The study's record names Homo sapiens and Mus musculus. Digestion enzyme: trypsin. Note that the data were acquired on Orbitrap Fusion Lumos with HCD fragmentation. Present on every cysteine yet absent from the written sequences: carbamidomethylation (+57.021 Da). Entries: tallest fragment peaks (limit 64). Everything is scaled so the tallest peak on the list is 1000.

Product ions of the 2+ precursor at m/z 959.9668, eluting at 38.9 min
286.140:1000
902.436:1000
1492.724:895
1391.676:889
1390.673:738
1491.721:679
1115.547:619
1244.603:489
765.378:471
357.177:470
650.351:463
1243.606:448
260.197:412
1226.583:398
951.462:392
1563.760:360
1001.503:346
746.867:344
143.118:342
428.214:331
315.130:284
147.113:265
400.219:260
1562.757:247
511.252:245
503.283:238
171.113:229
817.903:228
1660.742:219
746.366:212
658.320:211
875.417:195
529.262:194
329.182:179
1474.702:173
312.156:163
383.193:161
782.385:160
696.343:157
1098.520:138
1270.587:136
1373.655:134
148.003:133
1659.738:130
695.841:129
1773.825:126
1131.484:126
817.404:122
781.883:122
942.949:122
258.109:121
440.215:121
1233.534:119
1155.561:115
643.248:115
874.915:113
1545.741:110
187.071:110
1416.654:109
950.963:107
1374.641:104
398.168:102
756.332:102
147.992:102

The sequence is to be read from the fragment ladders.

Precursor m/z = 959.9668, charge = 2+, neutral mass = 1917.919 Da.

The y ions, taken from the C-terminus, build up from water plus a proton (19.018):
y1 147.113: +128.095 = K
y2 260.197: +113.084 = L/I
y4 503.283: +243.086 = a gap that fits D + Q, or E + N, or G + W (order open)
y5 650.351: +147.068 = F
y6 765.378: +115.027 = D
y7 902.436: +137.058 = H
y8 1001.503: +99.067 = V
y9 1115.547: +114.044 = N
y10 1243.606: +128.059 = Q
y11 1390.673: +147.067 = F
y12 1491.721: +101.048 = T
y13 1562.757: +71.036 = A
Taking the last y ion from MH+ leaves 356.17 = residues not identified by this step

The b ions, taken from the N-terminus, build up from a proton (1.007):
b2 171.113: +170.106 = a gap that fits A + V, or G + L/I (order open)
b3 286.140: +115.027 = D
b4 357.177: +71.037 = A
b5 428.214: +71.037 = A
b6 529.262: +101.048 = T
b ion 1416.654: +887.392 = residues not identified by this step
b ion 1659.738: +243.084 = a gap that fits D + Q, or E + N, or G + W (order open)
From the final b ion to the whole peptide (MH+ minus water): 241.18 = a gap that fits K + L/I (order open)

Reading, N- to C-terminus: [gap 170.106]DAATFQNVHDF[gap 243.084]LK (unresolved stretches are given as masses). Each L may be isoleucine.

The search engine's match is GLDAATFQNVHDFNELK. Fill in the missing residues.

- GL: calculated 170.106, observed 170.106
- NE: calculated 243.086, observed 243.084
The peptide's calculated mass is 1917.922 Da.

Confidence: firm
Fragment assignments: y1 (147.113); y2 (260.197); y4 (503.283); y5 (650.351); y6 (765.378); y7 (902.436); y8 (1001.503); y9 (1115.547); y10 (1243.606); y11 (1390.673); y11^2 (695.841); y12 (1491.721); y12^2 (746.366); y13 (1562.757); y13^2 (781.883); y14^2 (817.404); y15^2 (874.915); b2 (171.113); b3 (286.140); b4 (357.177); b5 (428.214); b6 (529.262); b13 (1416.654); b15 (1659.738); y9-17 (1098.520); y10-17 (1226.583); y11-17 (1373.655); y12-17 (1474.702); y13-17 (1545.741); b6-18 (511.252); b7-18 (658.320); a2 (143.118); a4 (329.182); a5 (400.219); parent-18^2 (950.963); parent-17^2 (951.462); internal DA (187.071); internal DAA (258.109); y11^2 iso1 (696.343); y12^2 iso1 (746.867); y13^2 iso1 (782.385); y14^2 iso1 (817.903); y15^2 iso1 (875.417); y10 iso1 (1244.603); y11 iso1 (1391.676); y12 iso1 (1492.724); y13 iso1 (1563.760); b15 iso1 (1660.742)